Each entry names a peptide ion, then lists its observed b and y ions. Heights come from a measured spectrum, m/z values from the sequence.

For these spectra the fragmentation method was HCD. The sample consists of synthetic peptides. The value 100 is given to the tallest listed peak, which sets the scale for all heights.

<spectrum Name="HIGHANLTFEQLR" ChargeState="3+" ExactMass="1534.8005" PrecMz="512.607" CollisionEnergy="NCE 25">
<m_z>175.119 223.119 251.150 258.638 288.203 308.172 315.659 346.690 372.201 397.214 416.262 422.725 445.231 453.756 496.259 510.777 516.268 545.304 546.296 560.780 614.825 624.810 630.311 643.336 692.373 699.878 743.395 793.420 844.442 906.504 1020.547 1091.584</m_z>
<intensity>7.00 7.00 9.00 11.00 4.00 2.00 100.00 10.00 62.01 6.00 12.00 36.01 13.00 2.00 5.00 1.00 7.00 34.01 6.00 6.00 1.00 4.00 15.00 13.00 73.00 12.00 9.00 66.02 5.00 18.99 7.00 2.00</intensity>
<label>"y1" "b4^2" "b2" "b5^2" "y2" "b3" "b6^2" "y5^2" "b7^2" "y6^2" "y3" "b8^2" "b4" "y7^2" "b9^2" "y8^2" "b5" "y4" "y9^2" "b10^2" "y10^2" "b11^2" "b6" "y11^2" "y5" "y12^2" "b7" "y6" "b8" "y7" "y8" "y9"</label>
</spectrum>

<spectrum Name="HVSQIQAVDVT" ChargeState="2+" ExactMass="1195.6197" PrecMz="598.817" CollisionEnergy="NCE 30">
<m_z>110.071 120.066 219.134 334.161 347.188 382.706 432.240 433.229 489.754 539.288 693.368 764.405 863.473 960.500 978.500 1059.568 1077.569</m_z>
<intensity>2.00 9.00 12.00 2.00 2.00 9.00 13.00 1.00 100.00 20.00 7.00 14.00 12.00 10.00 40.99 2.00 4.00</intensity>
<label>"imm(H)" "y1" "y2" "y3" "b6^2" "b7^2" "b8^2" "y4" "b9^2" "b10^2" "b6" "b7" "b8" "y9" "b9" "y10" "b10"</label>
</spectrum>

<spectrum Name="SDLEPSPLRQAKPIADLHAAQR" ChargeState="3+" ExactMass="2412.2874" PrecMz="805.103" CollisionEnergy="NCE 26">
<m_z>175.119 316.150 374.215 445.193 445.252 546.301 582.311 597.809 610.349 661.857 695.395 710.383 766.925 802.444 810.422 859.957 881.459 893.016 936.532 985.058 994.543 1020.547 1049.579 1091.596 1106.121 1120.095 1194.611 1322.706</m_z>
<intensity>3.00 17.00 2.00 18.99 6.00 41.99 9.00 3.00 5.00 8.00 14.00 6.00 5.00 4.00 8.00 10.00 16.00 4.00 3.00 100.00 5.00 3.00 8.00 48.00 4.00 3.00 13.00 20.00</intensity>
<label>"y1" "b3" "y3" "b4" "y4" "y10^2" "y5" "b11^2" "y11^2" "b12^2" "y6" "b13^2" "b14^2" "b15^2" "y7" "b16^2" "y8" "y16^2" "y17^2" "y18^2" "y9" "b19^2" "y19^2" "y10" "y20^2" "b21^2" "b11" "b12"</label>
</spectrum>

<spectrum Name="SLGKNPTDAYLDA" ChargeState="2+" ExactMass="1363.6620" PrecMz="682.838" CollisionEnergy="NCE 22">
<m_z>201.123 205.082 258.145 318.166 386.240 407.209 442.727 481.229 500.283 524.259 552.266 580.801 582.780 597.336 638.314 639.322 667.293 698.383 768.341 813.410 865.394 884.447 979.437 1047.510 1107.532 1160.595 1164.553</m_z>
<intensity>33.01 54.00 4.00 48.00 11.00 2.00 27.00 18.01 23.00 91.02 6.00 70.02 6.00 3.00 100.00 2.00 3.00 11.00 1.00 14.00 13.00 54.00 5.00 81.98 2.00 27.00 23.00</intensity>
<label>"b2" "y2" "b3" "y3" "b4" "b8^2" "b9^2" "y4" "b5" "b10^2" "y5" "b11^2" "y11^2" "b6" "b12^2" "y12^2" "y6" "b7" "y7" "b8" "y8" "b9" "y9" "b10" "y10" "b11" "y11"</label>
</spectrum>

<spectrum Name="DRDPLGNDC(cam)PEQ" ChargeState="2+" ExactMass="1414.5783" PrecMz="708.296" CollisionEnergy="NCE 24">
<m_z>147.076 272.135 276.119 373.172 387.162 442.199 484.215 522.214 533.202 570.741 597.299 635.262 648.229 654.321 762.272 768.363 819.294 883.390 1029.431 1043.421 1144.458 1269.516</m_z>
<intensity>37.01 5.00 2.00 100.00 12.00 2.00 1.00 5.00 14.00 4.00 33.01 11.00 4.00 10.00 3.00 11.00 15.00 22.00 6.00 79.98 3.00 23.00</intensity>
<label>"y1" "b2" "y2" "y3" "b3" "b8^2" "b4" "b9^2" "y4" "b10^2" "b5" "b11^2" "y5" "b6" "y6" "b7" "y7" "b8" "y9" "b9" "y10" "b11"</label>
</spectrum>

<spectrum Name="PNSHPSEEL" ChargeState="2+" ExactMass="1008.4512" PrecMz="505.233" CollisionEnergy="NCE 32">
<m_z>132.102 212.103 261.145 299.135 310.643 375.164 390.187 436.194 439.686 477.219 533.247 574.272 620.279 711.331 749.321 798.363 878.364 912.406</m_z>
<intensity>72.02 25.00 7.00 22.00 29.00 49.00 20.00 100.00 56.01 5.00 7.00 66.02 13.00 6.00 47.00 11.00 58.01 26.00</intensity>
<label>"y1" "b2" "y2" "b3" "b6^2" "b7^2" "y3" "b4" "b8^2" "y4" "b5" "y5" "b6" "y6" "b7" "y7" "b8" "y8"</label>
</spectrum>

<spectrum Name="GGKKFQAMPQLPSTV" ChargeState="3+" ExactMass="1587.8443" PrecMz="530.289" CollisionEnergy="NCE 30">
<m_z>115.050 118.086 186.124 219.134 243.145 306.166 371.240 403.219 424.726 473.252 516.303 537.282 593.824 642.350 646.367 685.866 736.390 741.414 848.445 1073.556 1186.640</m_z>
<intensity>2.00 40.99 5.00 66.02 7.00 5.00 4.00 46.00 30.00 8.00 4.00 77.98 100.00 12.00 6.00 7.00 5.00 3.00 37.99 7.00 10.00</intensity>
<label>"b2" "y1" "b4^2" "y2" "b3" "y3" "b4" "y4" "b8^2" "b9^2" "y5" "b10^2" "b11^2" "b12^2" "b6" "b13^2" "b14^2" "y7" "b8" "b10" "b11"</label>
</spectrum>

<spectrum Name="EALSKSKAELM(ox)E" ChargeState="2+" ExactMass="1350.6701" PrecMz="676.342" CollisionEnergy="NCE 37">
<m_z>148.060 201.087 295.096 314.171 372.716 401.203 408.180 472.756 476.244 519.760 529.298 576.302 602.816 608.260 611.821 616.330 736.355 744.425 815.462 823.387 944.505 951.482 1038.514 1057.589 1151.598</m_z>
<intensity>13.00 100.00 58.98 21.00 1.00 6.00 12.00 2.00 2.00 6.00 18.99 5.00 3.00 2.00 4.00 7.00 8.00 39.99 7.00 26.00 12.00 17.00 24.00 8.00 4.00</intensity>
<label>"y1" "b2" "y2" "b3" "b7^2" "b4" "y3" "b9^2" "y8^2" "y9^2" "b5" "y10^2" "b11^2" "y5" "y11^2" "b6" "y6" "b7" "b8" "y7" "b9" "y8" "y9" "b10" "y10"</label>
</spectrum>

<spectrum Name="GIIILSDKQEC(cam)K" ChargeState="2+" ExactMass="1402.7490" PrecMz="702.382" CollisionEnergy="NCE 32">
<m_z>147.113 171.113 284.197 307.143 397.281 436.186 447.703 504.245 510.365 560.787 564.245 617.329 692.340 807.367 894.399 968.578 1007.483 1097.620 1120.567 1233.651</m_z>
<intensity>12.00 23.00 100.00 20.00 26.00 5.00 6.00 17.00 2.00 24.00 11.00 18.01 26.00 13.00 77.98 1.00 87.01 4.00 38.99 11.00</intensity>
<label>"y1" "b2" "b3" "y2" "b4" "y3" "y7^2" "y8^2" "b5" "y9^2" "y4" "y10^2" "y5" "y6" "y7" "b9" "y8" "b10" "y9" "y10"</label>
</spectrum>

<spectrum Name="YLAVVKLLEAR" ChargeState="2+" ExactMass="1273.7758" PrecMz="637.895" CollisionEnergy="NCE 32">
<m_z>175.119 246.156 277.155 301.187 348.192 365.235 375.199 414.769 447.260 464.303 488.283 499.821 546.329 556.364 601.367 674.424 729.462 787.508 828.530 900.592 927.599 998.636 1029.634 1100.671 1111.720</m_z>
<intensity>13.00 54.98 83.98 2.00 96.00 11.00 12.00 10.00 37.01 18.01 26.00 77.00 8.00 29.00 56.98 2.00 85.99 7.00 100.00 3.00 37.01 75.00 5.00 1.00 4.00</intensity>
<label>"y1" "y2" "b2" "y5^2" "b3" "y6^2" "y3" "y7^2" "b4" "y8^2" "y4" "y9^2" "b5" "y10^2" "y5" "b6" "y6" "b7" "y7" "b8" "y8" "y9" "b9" "b10" "y10"</label>
</spectrum>